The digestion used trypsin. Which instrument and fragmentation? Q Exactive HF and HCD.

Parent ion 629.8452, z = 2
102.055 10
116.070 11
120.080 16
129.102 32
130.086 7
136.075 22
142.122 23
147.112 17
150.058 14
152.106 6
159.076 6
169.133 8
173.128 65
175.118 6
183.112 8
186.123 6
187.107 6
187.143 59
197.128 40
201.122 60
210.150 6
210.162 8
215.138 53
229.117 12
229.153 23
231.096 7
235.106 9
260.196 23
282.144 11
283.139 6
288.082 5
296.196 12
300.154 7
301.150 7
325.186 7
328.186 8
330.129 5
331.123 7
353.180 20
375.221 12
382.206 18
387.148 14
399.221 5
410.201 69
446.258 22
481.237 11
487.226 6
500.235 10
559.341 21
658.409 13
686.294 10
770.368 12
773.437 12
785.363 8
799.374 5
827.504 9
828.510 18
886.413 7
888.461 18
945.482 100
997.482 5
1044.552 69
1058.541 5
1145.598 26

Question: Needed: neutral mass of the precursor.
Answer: 1257.676 Da; that is (m/z − 1.00728) times 2.

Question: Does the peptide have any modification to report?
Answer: Negative.

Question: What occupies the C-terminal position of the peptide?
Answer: K, lysine.

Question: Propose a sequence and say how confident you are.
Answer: {"ITVGDDVLADLK": "99%"}

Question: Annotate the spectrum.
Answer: y(9)+ 945.482, y(10)+ 1044.552, internal TV-CO 173.128, internal TV 201.122, a(2)+ 187.143, b(2)+ 215.138, b(2)-H2O+ 197.128, y(1)-H2O+ 129.102, y(11)+ 1145.598, y(2)+ 260.196, y(4)+ 446.258, y(5)+ 559.341, y(8)+ 888.461, y(1)+ 147.112, internal VGDD 387.148, y(6)+ 658.409, y(3)+ 375.221, y(7)+ 773.437, b(3)-H2O+ 296.196, internal DL 229.117, internal DVL 328.186, internal TV-H2O 183.112, internal LAD 300.154, y(1)-NH3+ 130.086, internal DVLA 399.221, internal GDD 288.082, internal DDV 330.129

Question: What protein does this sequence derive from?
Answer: Epoxide hydrolase 1-like (LOC116306879, A0A6P8IZD5, Actinia tenebrosa), residues 311 to 322.